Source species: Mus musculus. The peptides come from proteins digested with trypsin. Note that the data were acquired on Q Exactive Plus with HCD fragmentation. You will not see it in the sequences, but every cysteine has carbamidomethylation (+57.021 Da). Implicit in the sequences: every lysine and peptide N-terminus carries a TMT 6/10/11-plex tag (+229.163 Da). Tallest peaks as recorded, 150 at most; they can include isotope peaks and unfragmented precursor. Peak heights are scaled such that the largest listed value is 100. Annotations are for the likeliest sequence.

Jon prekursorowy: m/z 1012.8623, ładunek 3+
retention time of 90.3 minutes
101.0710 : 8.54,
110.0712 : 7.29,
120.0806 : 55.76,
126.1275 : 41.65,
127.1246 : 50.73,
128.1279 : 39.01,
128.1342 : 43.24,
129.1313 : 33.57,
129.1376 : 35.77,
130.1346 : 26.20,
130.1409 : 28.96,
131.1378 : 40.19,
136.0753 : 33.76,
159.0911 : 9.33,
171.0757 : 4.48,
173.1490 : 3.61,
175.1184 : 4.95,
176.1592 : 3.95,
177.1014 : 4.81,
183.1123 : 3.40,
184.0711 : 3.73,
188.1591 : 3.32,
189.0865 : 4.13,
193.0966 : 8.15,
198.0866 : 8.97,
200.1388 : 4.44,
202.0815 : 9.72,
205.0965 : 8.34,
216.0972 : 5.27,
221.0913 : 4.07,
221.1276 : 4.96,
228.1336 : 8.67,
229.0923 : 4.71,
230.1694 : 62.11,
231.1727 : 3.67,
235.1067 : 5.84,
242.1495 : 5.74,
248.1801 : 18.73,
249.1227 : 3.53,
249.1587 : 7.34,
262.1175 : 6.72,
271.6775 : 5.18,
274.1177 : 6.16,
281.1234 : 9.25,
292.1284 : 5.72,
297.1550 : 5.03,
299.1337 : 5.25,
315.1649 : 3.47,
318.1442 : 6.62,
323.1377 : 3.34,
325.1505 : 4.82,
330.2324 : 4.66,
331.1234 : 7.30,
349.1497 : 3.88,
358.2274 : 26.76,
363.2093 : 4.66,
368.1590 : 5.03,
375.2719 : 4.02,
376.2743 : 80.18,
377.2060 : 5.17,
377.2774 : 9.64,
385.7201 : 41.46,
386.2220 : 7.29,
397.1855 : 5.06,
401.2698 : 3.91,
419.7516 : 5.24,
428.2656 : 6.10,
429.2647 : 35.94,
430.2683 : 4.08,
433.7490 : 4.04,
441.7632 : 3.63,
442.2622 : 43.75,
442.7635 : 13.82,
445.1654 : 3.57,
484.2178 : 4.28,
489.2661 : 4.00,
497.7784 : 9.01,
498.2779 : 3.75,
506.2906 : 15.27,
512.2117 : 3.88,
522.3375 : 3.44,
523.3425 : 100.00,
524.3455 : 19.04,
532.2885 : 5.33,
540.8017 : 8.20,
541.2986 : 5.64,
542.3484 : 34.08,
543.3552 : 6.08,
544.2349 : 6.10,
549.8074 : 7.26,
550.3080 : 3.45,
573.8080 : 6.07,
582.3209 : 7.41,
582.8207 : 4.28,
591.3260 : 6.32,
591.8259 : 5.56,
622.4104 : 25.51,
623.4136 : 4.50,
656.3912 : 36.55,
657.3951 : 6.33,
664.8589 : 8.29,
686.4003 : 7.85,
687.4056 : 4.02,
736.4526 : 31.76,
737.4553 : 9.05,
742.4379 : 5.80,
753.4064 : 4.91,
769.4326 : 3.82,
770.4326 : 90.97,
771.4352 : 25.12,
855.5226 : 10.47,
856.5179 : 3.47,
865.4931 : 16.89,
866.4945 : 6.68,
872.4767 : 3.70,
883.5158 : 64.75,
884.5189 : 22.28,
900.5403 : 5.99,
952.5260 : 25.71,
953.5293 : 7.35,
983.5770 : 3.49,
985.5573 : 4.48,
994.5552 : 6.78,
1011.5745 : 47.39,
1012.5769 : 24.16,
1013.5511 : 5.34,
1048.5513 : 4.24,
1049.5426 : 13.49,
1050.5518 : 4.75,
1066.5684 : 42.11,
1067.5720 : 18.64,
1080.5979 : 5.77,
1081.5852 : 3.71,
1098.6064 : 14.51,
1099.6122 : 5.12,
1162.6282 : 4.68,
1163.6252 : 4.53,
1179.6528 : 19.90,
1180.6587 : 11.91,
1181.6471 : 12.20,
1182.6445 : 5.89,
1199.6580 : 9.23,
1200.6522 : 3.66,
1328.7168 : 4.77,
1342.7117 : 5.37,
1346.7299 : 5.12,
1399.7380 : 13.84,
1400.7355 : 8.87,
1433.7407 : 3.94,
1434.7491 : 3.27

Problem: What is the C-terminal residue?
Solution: Lysine, written K.

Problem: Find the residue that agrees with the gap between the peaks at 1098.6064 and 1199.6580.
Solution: Gap 101.0516: threonine (T), residue mass 101.0477.

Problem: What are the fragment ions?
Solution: 101.0710 immonium Q, 120.0806 immonium F, 126.1275 reporter, 127.1246 reporter, 128.1279 reporter, 128.1342 reporter, 129.1313 reporter, 129.1376 reporter, 130.1346 reporter, 130.1409 reporter, 131.1378 reporter, 136.0753 immonium Y, 171.0757 internal ST-H2O, 177.1014 internal GF-CO, 184.0711 internal NS-H2O, 189.0865 internal ST, 193.0966 internal GY-CO, 198.0866 internal QS-H2O, 200.1388 internal LN-CO, 202.0815 internal NS, 205.0965 internal GF, 216.0972 internal QS, 221.0913 internal GY, 221.1276 internal TF-CO, 228.1336 internal LN, 229.0923 internal NN, 230.1694 tag ion, 231.1727 tag ion iso1, 235.1067 internal FS, 242.1495 internal LQ, 249.1227 internal TF, 262.1175 internal GFG, 274.1177 internal FSG-H2O, 292.1284 internal FSG, 297.1550 internal INS-H2O, 315.1649 internal INS, 330.2324 a1+, 331.1234 internal NSE, 349.1497 internal SGFG, 358.2274 b1+, 368.1590 internal FGY, 376.2743 y1+, 377.2774 y1+ iso1, 401.2698 a2+, 429.2647 b2+, 430.2683 b2+ iso1, 445.1654 internal NSEN, 523.3425 y2+, 524.3455 y2+ iso1, 542.3484 b3+, 543.3552 b3+ iso1, 622.4104 y3+, 623.4136 y3+ iso1, 656.3912 b4+, 657.3951 b4+ iso1, 736.4526 y4+, 737.4553 y4+ iso1, 742.4379 a5+, 753.4064 b5-NH3+, 770.4326 b5+, 771.4352 b5+ iso1, 855.5226 a6+, 865.4931 y5+, 866.4945 y5+ iso1, 883.5158 b6+, 884.5189 b6+ iso1, 952.5260 y6+, 953.5293 y6+ iso1, 994.5552 b7-NH3+, 1048.5513 y7-H2O+, 1049.5426 y7-NH3+, 1050.5518 y7-NH3+ iso1, 1066.5684 y7+, 1067.5720 y7+ iso1, 1080.5979 b8-H2O+, 1081.5852 b8-NH3+, 1098.6064 b8+, 1099.6122 b8+ iso1, 1162.6282 y8-NH3+, 1163.6252 y8-NH3+ iso1, 1179.6528 y8+, 1180.6587 y8+ iso1, 1181.6471 b9-H2O+, 1182.6445 b9-H2O+ iso1, 1199.6580 b9+, 1200.6522 b9+ iso1, 1328.7168 b10-H2O+, 1342.7117 y9+, 1346.7299 b10+, 1399.7380 y10+, 1400.7355 y10+ iso1, 1433.7407 b11+, 1434.7491 b11+ iso1

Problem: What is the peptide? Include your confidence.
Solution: QALNNLQSTFSGFGYINSENVFK
Posterior probability: 99%
Competing matches: -

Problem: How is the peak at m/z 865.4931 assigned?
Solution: What appears at m/z 865.4931 is y5+, namely the last 5 residues (ENVFK), charge 1+.